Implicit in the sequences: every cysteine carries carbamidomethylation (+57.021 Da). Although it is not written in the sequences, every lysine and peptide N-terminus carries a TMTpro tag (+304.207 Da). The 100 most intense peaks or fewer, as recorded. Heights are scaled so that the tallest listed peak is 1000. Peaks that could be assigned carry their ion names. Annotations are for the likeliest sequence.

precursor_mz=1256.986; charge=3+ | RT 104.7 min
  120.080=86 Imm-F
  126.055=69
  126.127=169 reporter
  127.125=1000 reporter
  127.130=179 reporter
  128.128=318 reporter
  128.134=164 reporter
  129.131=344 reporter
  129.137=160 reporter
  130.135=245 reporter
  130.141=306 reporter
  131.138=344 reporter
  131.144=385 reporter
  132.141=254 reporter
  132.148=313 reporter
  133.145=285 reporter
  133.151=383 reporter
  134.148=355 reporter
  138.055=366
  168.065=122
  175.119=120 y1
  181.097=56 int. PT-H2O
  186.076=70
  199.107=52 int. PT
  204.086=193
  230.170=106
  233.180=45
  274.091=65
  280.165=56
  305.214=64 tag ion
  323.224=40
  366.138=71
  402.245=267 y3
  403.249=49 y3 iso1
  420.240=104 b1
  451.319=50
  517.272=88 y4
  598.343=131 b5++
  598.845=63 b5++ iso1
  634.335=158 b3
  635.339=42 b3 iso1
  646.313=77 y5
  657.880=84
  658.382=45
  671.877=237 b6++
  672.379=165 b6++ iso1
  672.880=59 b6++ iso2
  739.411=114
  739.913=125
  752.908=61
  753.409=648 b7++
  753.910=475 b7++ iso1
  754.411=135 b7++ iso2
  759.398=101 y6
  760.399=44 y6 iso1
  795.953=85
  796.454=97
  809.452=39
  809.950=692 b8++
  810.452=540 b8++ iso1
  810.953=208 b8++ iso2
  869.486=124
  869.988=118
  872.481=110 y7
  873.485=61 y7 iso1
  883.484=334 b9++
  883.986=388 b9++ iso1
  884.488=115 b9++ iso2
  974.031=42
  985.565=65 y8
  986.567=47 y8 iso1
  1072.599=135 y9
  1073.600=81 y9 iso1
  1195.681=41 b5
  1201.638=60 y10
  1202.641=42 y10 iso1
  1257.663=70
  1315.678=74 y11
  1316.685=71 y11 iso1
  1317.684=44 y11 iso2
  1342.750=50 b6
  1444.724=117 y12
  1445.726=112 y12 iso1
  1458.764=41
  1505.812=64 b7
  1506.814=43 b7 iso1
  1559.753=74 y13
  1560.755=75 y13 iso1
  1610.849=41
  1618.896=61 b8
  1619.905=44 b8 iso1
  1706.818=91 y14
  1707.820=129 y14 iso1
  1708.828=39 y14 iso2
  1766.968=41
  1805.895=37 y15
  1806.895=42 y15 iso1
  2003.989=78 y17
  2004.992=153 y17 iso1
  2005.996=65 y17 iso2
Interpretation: DVDKEFYLFPTVFDENESLLLEDNIR - confident
Modifications: only the fixed ones
Formula: C160[13C]14H264N34[15N]4O54
Calculated monoisotopic mass: 3767.9431 Da
Share of listed intensity explained: 84%
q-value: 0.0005
Protein match: Ceruloplasmin (CP, P00450)

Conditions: In terms of species, the sample is from Homo sapiens. The protease here was trypsin. Setup: Orbitrap Exploris 480, HCD.